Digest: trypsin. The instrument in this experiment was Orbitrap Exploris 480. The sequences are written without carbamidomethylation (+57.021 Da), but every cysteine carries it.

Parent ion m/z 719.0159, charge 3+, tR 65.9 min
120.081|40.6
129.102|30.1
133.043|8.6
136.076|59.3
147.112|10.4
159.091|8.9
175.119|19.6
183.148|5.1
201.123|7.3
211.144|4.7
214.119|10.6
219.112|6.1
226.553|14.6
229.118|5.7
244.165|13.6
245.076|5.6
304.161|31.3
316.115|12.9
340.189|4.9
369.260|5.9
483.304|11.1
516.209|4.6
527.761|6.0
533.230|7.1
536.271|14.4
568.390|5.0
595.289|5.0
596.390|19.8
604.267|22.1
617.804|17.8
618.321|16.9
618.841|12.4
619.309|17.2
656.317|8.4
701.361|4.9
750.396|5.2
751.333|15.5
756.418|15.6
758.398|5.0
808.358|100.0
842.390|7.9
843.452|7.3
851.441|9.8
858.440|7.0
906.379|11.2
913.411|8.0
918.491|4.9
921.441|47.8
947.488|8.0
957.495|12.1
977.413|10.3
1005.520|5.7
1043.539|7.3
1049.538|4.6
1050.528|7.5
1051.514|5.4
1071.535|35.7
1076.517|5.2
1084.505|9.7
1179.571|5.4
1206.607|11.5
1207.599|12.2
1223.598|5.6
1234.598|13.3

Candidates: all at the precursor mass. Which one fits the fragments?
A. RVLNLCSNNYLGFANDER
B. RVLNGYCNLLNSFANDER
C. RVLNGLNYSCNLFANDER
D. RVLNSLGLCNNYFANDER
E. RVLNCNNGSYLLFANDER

A fits best. Matches (b and y ions) = 18 for A, 8 for B, 8 for C, 7 for D and 7 for E.

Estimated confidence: very strong
Peak annotations:
y1 175.119
y2 304.161
y4 533.230
y5 604.267
y6 751.333
y7 808.358
y8 921.441
y9 1084.505
b3 369.260
b4 483.304
b5 596.390
b6 756.418
b7 843.452
b8 957.495
b9 1071.535
b9++ 536.271
b10 1234.598
b10++ 617.804
y4-NH3 516.209
b2-NH3++ 120.081
b9-NH3++ 527.761
a5 568.390
a9 1043.539
a10 1206.607
internal FA 219.112
internal DE 245.076
C(cam) immonium 133.043
Y immonium 136.076